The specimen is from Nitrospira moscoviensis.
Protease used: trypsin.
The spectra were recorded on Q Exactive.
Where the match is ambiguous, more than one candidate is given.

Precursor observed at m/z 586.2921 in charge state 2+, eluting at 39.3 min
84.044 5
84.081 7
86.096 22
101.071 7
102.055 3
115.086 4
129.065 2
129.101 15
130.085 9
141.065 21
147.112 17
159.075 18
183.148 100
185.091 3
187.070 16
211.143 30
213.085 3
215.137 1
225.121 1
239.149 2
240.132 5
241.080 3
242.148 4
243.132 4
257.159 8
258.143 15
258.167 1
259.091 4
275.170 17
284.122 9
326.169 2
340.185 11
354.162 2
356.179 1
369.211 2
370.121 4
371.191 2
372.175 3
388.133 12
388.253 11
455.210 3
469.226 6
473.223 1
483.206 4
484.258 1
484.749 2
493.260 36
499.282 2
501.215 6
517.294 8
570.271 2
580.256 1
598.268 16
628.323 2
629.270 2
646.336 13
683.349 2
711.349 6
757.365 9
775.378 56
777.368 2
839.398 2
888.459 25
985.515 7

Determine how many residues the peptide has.
It has 10 residues.

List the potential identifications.
ADPIEEEIQK
How sure: 99%
Also possible: none found

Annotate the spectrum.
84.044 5 E-H2O immonium
84.081 7 K-NH3 immonium
86.096 22 L/I immonium
101.071 7 Q immonium
102.055 3 E immonium
115.086 4 unknown
129.065 2 unknown
129.101 15 y1-H2O
130.085 9 y1-NH3
141.065 21 unknown
147.112 17 y1
159.075 18 a2
183.148 100 internal-PI-CO
185.091 3 internal-DP-CO
187.070 16 b2
211.143 30 internal-PI
213.085 3 internal-DP
215.137 1 internal-IE-CO
225.121 1 internal-IE-H2O
239.149 2 unknown
240.132 5 unknown
241.080 3 internal-EE-H2O
242.148 4 internal-IQ
243.132 4 internal-IE
257.159 8 y2-H2O
258.143 15 y2-NH3
258.167 1 unknown
259.091 4 internal-EE
275.170 17 y2
284.122 9 b3
326.169 2 internal-DPI
340.185 11 internal-PIE
354.162 2 internal-IEE-H2O
356.179 1 unknown
369.211 2 unknown
370.121 4 internal-EEE-H2O
371.191 2 internal-EIQ
372.175 3 internal-IEE
388.133 12 internal-EEE
388.253 11 y3
455.210 3 internal-DPIE
469.226 6 internal-PIEE
473.223 1 unknown
483.206 4 unknown
484.258 1 y8-H2O^2+
484.749 2 y8-NH3^2+
493.260 36 y8^2+
499.282 2 y4-H2O
501.215 6 internal-IEEE
517.294 8 y4
570.271 2 unknown
580.256 1 unknown
598.268 16 internal-PIEEE
628.323 2 y5-H2O
629.270 2 unknown
646.336 13 y5
683.349 2 unknown
711.349 6 internal-PIEEEI
757.365 9 y6-H2O
775.378 56 y6
777.368 2 unknown
839.398 2 unknown
888.459 25 y7
985.515 7 y8

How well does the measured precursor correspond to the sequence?
Theory gives m/z 586.2957; the error is then -6.1 ppm.

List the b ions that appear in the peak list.
b2 and b3.

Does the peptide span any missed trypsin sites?
No missed sites.